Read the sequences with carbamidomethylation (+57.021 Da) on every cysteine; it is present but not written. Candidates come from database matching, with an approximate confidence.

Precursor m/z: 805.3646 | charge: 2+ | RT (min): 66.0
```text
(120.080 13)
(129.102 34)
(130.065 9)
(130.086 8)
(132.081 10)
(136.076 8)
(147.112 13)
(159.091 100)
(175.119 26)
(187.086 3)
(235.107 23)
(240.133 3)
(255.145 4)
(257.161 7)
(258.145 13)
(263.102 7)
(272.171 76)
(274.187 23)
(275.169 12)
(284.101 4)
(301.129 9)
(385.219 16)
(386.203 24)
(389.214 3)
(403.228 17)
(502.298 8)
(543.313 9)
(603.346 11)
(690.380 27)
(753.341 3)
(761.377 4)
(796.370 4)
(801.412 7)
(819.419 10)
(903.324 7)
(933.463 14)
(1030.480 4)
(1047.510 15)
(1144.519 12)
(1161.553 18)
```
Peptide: DFWNNNESTVQQK (confident)
Modified residues: none; Calculated mass: 1608.7168 Da; Mass error: -1.4 ppm; Intensity explained: 70%; Cleavages seen: 11 of 12; Measured neutral mass: 1608.715 Da
Peaks accounted for: 147.112 y1+ | 275.169 y2+ | 403.228 y3+ | 502.298 y4+ | 603.346 y5+ | 690.380 y6+ | 819.419 y7+ | 933.463 y8+ | 1047.510 y9+ | 1161.553 y10+ | 263.102 b2+ | 129.102 y1-H2O+ | 130.086 y1-NH3+ | 257.161 y2-H2O+ | 258.145 y2-NH3+ | 385.219 y3-H2O+ | 386.203 y3-NH3+ | 801.412 y7-H2O+ | 1030.480 y9-NH3+ | 1144.519 y10-NH3+ | 903.324 b7-NH3+ | 235.107 a2+ | 796.370 precursor-H2O++ | 301.129 WN internal | 120.080 imm. F | 159.091 imm. W

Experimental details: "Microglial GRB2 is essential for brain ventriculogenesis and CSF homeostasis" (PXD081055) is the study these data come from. In terms of species, the sample is from Mus musculus. The study asks how loss of the adaptor protein GRB2 in microglia affects brain development and cerebrospinal fluid homeostasis. Whole brains from control (Grb2 fl/fl) mice and hydrocephalic mice with microglia-specific Grb2 deletion (Cx3cr1-Cre Grb2 fl/fl) were compared by label-free proteomics. The sample: material: whole brain; genotype: wild type (Grb2 fl/fl control). Digestion was done with trypsin. Setup: Q Exactive Plus, HCD.